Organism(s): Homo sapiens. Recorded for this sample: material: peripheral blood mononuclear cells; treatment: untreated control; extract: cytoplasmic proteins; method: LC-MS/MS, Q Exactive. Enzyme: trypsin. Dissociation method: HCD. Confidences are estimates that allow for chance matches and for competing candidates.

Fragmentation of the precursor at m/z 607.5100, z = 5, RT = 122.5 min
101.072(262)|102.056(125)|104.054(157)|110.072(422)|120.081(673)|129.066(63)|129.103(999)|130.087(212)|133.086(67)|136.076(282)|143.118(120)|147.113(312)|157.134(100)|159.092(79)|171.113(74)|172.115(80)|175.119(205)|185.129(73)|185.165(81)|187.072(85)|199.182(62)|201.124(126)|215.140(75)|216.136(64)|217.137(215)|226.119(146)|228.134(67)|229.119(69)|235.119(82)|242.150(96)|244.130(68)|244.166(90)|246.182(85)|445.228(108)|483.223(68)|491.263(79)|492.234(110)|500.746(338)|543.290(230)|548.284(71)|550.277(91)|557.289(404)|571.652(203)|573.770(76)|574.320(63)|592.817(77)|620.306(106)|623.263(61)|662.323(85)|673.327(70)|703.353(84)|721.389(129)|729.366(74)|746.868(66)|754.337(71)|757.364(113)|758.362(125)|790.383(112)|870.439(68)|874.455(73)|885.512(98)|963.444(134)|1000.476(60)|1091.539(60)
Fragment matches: y1 at 147.113, y2 at 246.182, y4 at 491.263, y5 at 620.306, y8 at 963.444, y9 at 1091.539, y13^2+ at 703.353, y14^2+ at 746.868, y15^2+ at 790.383, b2 at 244.130, b9 at 1000.476, b9^2+ at 500.746, b10^2+ at 557.289, b21^3+ at 729.366, y1-18 at 129.103, y1-17 at 130.087, b2-18 at 226.119, b9-17^2+ at 492.234, b10-18^2+ at 548.284, a2 at 216.136, internal-GGL at 228.134, imm(Q) at 101.072, imm(E) at 102.056, imm(M) at 104.054
Plausible peptides:
1. DKGTGREQQIVIQ[Deamidated]SSGGLSKDDIENMVK (55%)
2. DKGTGREQQIVIQSSGGLSKDDIENMVK at M+1 (35%)
Observed mass: 3032.514 Da